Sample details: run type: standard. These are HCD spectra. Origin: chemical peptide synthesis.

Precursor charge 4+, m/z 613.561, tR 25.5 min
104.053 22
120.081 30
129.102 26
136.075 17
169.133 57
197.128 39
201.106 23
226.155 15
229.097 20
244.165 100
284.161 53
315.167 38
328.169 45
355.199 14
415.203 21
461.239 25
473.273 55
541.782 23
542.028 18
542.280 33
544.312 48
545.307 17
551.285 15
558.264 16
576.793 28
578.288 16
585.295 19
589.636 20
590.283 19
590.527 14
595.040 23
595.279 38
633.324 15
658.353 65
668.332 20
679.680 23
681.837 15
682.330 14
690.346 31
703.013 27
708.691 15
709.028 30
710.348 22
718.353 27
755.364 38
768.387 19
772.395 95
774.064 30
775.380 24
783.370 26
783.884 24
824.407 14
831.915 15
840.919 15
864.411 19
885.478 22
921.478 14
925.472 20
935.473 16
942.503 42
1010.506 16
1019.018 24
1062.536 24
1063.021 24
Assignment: MPVSPAGSHKQQNFGLNNATQPK - near certain
Chemical formula: C105H167N33O33S | Monoisotopic mass: 2450.2125 Da | Backbone bonds with an ion: 13 of 22 | Precursor neutral mass: 2450.215 Da
Marked peaks:
104.053: imm M
120.081: imm F
129.102: y1-H2O
169.133: internal-PV-CO
197.128: internal-PV
201.106: a2
226.155: y2-H2O
229.097: b2
244.165: y2
284.161: internal-PVS
328.169: b3
355.199: y3-NH3
415.203: b4
473.273: y4
544.312: y5
658.353: y6
679.680: y19 3+
681.837: b13 2+
708.691: y20 3+
709.028: y20 3+ isotope
755.364: b14 2+
772.395: y7
774.064: y22 3+
783.884: b15 2+
831.915: b16-NH3 2+
864.411: b9
885.478: y8
925.472: y9-NH3
942.503: y9
1010.506: y19-NH3 2+
1019.018: y19 2+
1062.536: y20 2+